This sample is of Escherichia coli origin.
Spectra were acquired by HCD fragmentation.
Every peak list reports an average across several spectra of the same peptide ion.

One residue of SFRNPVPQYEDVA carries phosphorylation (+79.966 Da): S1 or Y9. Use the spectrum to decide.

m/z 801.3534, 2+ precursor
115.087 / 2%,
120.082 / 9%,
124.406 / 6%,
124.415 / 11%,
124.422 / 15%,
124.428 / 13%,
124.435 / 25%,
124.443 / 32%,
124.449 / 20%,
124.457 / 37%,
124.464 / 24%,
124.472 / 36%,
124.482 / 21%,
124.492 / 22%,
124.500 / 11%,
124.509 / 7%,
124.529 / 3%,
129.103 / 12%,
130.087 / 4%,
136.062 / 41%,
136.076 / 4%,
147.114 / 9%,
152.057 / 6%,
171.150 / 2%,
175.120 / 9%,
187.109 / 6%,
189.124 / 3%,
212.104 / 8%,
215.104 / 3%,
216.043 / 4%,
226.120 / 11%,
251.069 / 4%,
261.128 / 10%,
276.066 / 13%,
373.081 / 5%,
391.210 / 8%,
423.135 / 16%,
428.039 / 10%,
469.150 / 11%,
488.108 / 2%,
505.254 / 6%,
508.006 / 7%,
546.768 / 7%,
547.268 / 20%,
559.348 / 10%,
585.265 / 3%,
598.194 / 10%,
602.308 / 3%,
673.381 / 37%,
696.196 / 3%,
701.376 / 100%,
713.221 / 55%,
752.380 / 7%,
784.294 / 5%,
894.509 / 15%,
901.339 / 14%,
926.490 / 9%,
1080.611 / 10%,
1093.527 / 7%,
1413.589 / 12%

The site that agrees with b6 at 701.376, y7 at 901.339 and b8 at 926.490 is Y9 and not S1. Y9 is the modified position, so the peptide reads SFRNPVPQY(+79.97)EDVA.

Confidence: 99%
Peak labels:
y2	189.124
y7	901.339
b3	391.210
b4	505.254
b5	602.308
b6	701.376
b8	926.490
b9 2+	585.265
b11	1413.589
a6	673.381
internal-PQY(+79.97)	469.150
internal-Y(+79.97)ED	488.108
internal-PQY(+79.97)E	598.194
internal-PQY(+79.97)ED	713.221
immonium F	120.082
immonium Y	136.076
immonium Y(ph)	216.043